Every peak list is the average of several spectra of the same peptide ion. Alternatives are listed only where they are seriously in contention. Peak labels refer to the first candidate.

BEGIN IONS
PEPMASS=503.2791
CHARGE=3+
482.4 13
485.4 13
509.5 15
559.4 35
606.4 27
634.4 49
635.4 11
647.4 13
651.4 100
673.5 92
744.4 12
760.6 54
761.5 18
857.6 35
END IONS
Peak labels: 559.4: y5; 673.5: y6; 760.6: y7; 857.6: y8; 651.4: b7; 761.5: y7 M+1
Top candidate: GIGHTANPSNSLVLK (fairly confident)
Chemical formula: C65H110N20O21
Monoisotopic mass: 1506.8154 Da
Bond coverage: 4 of 14
Order not shown by the fragments: G1-N7, S11-K15

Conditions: Sample: Zea mays. These are HCD spectra. Fragment tolerance: 0.5 m/z.